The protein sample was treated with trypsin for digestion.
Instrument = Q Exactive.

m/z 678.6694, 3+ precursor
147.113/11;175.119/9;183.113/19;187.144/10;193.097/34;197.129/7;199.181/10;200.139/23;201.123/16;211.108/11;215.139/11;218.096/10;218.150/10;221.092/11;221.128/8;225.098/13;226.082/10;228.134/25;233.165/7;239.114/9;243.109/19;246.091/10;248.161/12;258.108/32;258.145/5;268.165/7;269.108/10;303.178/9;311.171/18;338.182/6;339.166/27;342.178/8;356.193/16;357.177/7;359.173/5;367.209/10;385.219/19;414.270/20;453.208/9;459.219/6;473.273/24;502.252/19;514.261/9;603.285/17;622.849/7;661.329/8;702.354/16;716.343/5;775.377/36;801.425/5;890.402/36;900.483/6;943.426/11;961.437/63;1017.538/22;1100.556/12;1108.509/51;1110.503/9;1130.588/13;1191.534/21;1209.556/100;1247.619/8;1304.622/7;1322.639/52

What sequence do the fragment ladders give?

At charge 3+, a precursor m/z of 678.6694 gives a neutral mass of 2032.986 Da.

y series from the C-terminal end, starting value H2O + H+ (19.018):
y1 147.113: +128.095 = K
y2 248.161: +101.048 = T
y3 385.219: +137.058 = H
y4 514.261: +129.042 = E
y5 661.329: +147.068 = F
y6 775.377: +114.048 = N
y7 890.402: +115.025 = D
y8 961.437: +71.035 = A
y9 1108.509: +147.072 = F
y10 1209.556: +101.047 = T
y11 1322.639: +113.083 = L/I
Last y ion to MH+: 711.35 = a stretch of undetermined residues

Beginning at a proton (1.007), read the b ions from the N-terminus:
b(n) 258.108: +257.101 = a gap consistent with A + W, or C(+57.02) + P, or E + Q
b(n) 357.177: +99.069 = V

Given the precursor mass, the b ion at 357.177 and the y ion at 1322.639 break bonds that are 355.18 apart: a stretch of undetermined residues

Sequence with mass gaps: [257.101 Da]V[355.18 Da]LTFADNFEHTK. L is written for L/I.

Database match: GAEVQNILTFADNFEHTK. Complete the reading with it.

GAE weighs 257.101, for the gap of 257.101.
QNI weighs 355.186, for the gap of 355.18.
The peptide's calculated mass is 2032.985 Da.

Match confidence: 0.99
Fragment annotation:
- 1209.556: y10
- 961.437: y8
- 1322.639: y11
- 1108.509: y9
- 890.402: y7
- 775.377: y6
- 258.108: b3
- 339.166: b4-H2O
- 228.134: internal VQ
- 200.139: internal VQ-CO
- 1191.534: y10-H2O
- 385.219: y3
- 243.109: internal QN
- 356.193: internal QNI
- 248.161: y2
- 215.139: internal LT
- 147.113: y1
- 943.426: y8-H2O
- 367.209: y3-H2O
- 187.144: internal LT-CO
- 239.114: internal HT
- 514.261: y4
- 661.329: y5
- 342.178: internal VQN
- 197.129: internal LT-H2O
- 1304.622: y11-H2O
- 357.177: b4